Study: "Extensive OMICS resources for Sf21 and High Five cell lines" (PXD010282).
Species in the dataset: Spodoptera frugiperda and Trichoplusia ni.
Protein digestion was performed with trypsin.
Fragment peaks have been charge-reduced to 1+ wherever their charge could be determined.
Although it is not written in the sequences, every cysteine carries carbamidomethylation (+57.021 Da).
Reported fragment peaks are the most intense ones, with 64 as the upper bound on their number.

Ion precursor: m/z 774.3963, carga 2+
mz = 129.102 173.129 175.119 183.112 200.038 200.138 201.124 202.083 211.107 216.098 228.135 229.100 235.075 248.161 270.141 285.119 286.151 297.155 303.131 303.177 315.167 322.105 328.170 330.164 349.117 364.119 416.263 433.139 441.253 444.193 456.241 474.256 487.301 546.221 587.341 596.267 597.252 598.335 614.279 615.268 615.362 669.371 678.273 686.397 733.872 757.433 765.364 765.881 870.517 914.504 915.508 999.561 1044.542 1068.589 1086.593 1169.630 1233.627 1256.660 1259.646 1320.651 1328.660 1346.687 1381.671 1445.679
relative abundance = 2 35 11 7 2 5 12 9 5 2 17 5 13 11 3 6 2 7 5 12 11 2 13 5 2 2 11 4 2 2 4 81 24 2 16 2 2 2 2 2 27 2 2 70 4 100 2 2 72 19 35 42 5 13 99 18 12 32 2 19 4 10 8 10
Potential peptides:
  LNSM(ox)SELAAQALQR (0.99)
Chemical formula: C63H110N20O23S
Theoretical neutral mass: 1546.7773 Da
Error: +0.5 ppm
From protein: Laminin subunit gamma-1 (LOC113499965, A0A7E5W6Z5)
Organism: Trichoplusia ni
Observed mass: 1546.778 Da
Marked peaks: 175.119: y1 | 303.177: y2 | 416.263: y3 | 487.301: y4 | 615.362: y5 | 686.397: y6 | 757.433: y7 | 870.517: y8 | 999.561: y9 | 1086.593: y10 | 1233.627: y11 | 1320.651: y12 | 228.135: b2 | 315.167: b3 | 678.273: b6 | 286.151: y2-NH3 | 598.335: y5-NH3 | 669.371: y6-NH3 | 1068.589: y10-H2O | 1169.630: y11-CH4SO | 1256.660: y12-CH4SO | 211.107: b2-NH3 | 297.155: b3-H2O | 444.193: b4-H2O | 614.279: b6-CH4SO | 200.138: a2 | 765.881: prec-NH3^2 | 202.083: NS internal | 235.075: SM(ox) internal | 322.105: SM(ox)S internal | 330.164: SEL internal | 349.117: NSM(ox) internal | 364.119: M(ox)SE internal